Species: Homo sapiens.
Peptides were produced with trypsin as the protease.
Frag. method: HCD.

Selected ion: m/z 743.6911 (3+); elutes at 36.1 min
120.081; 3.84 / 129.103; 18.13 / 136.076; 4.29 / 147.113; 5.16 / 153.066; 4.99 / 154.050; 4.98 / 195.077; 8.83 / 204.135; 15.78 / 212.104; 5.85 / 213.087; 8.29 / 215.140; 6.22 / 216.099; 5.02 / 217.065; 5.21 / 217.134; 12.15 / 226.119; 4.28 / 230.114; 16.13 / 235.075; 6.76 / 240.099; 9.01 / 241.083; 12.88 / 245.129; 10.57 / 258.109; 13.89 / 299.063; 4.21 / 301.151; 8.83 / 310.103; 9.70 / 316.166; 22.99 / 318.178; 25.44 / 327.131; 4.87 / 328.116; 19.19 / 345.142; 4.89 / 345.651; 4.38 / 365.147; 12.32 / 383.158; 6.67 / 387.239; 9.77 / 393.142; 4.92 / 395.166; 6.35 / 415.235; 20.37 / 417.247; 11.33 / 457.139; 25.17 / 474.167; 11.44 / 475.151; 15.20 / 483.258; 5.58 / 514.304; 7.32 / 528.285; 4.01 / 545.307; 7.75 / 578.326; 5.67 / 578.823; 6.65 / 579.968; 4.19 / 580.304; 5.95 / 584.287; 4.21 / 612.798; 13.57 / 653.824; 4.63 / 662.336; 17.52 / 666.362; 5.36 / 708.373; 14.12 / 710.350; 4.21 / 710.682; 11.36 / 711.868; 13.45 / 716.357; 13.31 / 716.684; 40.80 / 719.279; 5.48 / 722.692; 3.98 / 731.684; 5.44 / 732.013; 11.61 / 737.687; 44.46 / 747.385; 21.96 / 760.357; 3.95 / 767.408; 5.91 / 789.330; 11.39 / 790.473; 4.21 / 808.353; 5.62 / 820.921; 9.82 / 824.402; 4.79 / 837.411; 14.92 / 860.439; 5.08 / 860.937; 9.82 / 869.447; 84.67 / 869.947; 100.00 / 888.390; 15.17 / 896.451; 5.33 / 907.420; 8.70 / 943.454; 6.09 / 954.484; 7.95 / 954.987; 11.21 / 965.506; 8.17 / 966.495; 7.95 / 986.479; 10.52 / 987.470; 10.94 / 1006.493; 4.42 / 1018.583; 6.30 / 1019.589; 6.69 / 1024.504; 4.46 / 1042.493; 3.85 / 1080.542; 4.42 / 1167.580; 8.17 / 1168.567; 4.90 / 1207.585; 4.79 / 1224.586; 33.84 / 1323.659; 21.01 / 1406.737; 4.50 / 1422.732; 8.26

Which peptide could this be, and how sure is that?
QESM[+15.9949]PFAVVGSDKEYQVNGK - firm

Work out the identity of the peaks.
120.081 [imm(F)], 129.103 [y1-H2O+], 136.076 [imm(Y)], 147.113 [y1+], 204.135 [y2+], 217.065 [int. SM[+15.9949]-H2O], 217.134 [int. PF-CO], 230.114 [a2+], 235.075 [int. SM[+15.9949]], 240.099 [b2-H2O+], 241.083 [b2-NH3+], 245.129 [int. PF], 258.109 [b2+], 301.151 [y3-NH3+], 316.166 [int. PFA], 318.178 [y3+], 327.131 [b3-H2O+], 328.116 [b3-NH3+], 345.142 [b3+], 415.235 [int. PFAV], 417.247 [y4+], 474.167 [b4-H2O+], 475.151 [b4-NH3+], 483.258 [y8++], 514.304 [int. PFAVV], 528.285 [y5-NH3+], 545.307 [y5+], 584.287 [y10++], 612.798 [y11++], 653.824 [y12-NH3++], 662.336 [y12++], 708.373 [y6+], 711.868 [y13++], 719.279 [b6-NH3+], 737.687 [parent-H2O+++], 747.385 [y14++], 789.330 [b7-H2O+], 820.921 [y15++], 837.411 [y7+], 860.439 [y16-H2O++], 860.937 [y16-NH3++], 869.447 [y16++], 869.947 [y16++ isotope], 888.390 [b8-H2O+], 954.484 [y18-CH4SO++], 954.987 [y18-CH4SO++ isotope], 965.506 [y8+], 986.479 [y18++], 987.470 [b9-H2O+], 1042.493 [y19-NH3++], 1080.542 [y9+], 1224.586 [y11+], 1323.659 [y12+], 1422.732 [y13+]
Another precursor seems to contribute: LEEM[+15.9949]GFTDVGPENKPVSVQETYEAKR, charge 4, m/z 743.11; its peaks: 666.362 [y5+], 767.408 [y6+], 896.451 [y7+], 1024.504 [y8+], 1406.737 [y12+]